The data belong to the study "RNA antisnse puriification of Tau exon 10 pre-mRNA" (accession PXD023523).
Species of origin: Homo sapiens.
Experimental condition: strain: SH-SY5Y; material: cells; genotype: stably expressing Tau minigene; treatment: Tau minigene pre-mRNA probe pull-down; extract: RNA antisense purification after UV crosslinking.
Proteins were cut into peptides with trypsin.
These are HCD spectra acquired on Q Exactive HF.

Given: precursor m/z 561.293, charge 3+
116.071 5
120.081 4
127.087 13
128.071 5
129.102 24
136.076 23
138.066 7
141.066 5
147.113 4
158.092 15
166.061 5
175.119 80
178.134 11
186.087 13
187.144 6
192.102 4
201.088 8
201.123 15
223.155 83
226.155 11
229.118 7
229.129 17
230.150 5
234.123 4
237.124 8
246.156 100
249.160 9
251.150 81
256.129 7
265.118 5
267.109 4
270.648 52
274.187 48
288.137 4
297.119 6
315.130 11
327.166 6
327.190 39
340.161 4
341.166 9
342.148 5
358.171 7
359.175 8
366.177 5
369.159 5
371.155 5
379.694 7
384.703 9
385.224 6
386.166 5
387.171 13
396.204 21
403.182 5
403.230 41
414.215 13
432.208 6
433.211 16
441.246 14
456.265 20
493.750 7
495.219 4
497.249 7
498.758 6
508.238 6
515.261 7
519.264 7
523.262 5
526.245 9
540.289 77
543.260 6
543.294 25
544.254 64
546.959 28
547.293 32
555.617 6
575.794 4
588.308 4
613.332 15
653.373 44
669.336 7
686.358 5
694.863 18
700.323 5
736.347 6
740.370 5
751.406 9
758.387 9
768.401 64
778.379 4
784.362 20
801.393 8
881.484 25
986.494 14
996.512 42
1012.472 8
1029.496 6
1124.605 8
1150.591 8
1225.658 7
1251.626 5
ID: HLYTK(+43.01)DIDIHEVR [probable, 90%]
Molecular formula: C74H116N22O23; Monoisotopic mass: 1680.8584 Da; Matched intensity: 57%; Bonds covered: 11 of 12; Protein: Heterogeneous nuclear ribonucleoprotein U (HNRNPU, Q00839); Location: 348-360; Protein's organism: Homo sapiens; Order taken from the database: H1-L2
Explained peaks: y1 at 175.119, y2 at 274.187, y3 at 403.230, y4 at 540.289, y4^2 at 270.648, y5 at 653.373, y5^2 at 327.190, y6 at 768.401, y6^2 at 384.703, y7 at 881.484, y7^2 at 441.246, y8 at 996.512, y8^2 at 498.758, b2 at 251.150, b3 at 414.215, b4 at 515.261, b5 at 686.358, b6 at 801.393, b8 at 1029.496, y1-17 at 158.092, y3-18 at 385.224, y4-17 at 523.262, y9-17 at 1150.591, y9-17^2 at 575.794, y10-17 at 1251.626, b3-18 at 396.204, b4-18 at 497.249, b5-17 at 669.336, b6-17 at 784.362, b8-17 at 1012.472, a2 at 223.155, precursor-17^3 at 555.617, internal DI-28 at 201.123, internal DI at 229.118, internal YT-28 at 237.124, internal YT at 265.118, internal HE at 267.109, internal DIH at 366.177, internal DIHE at 495.219, imm Y at 136.076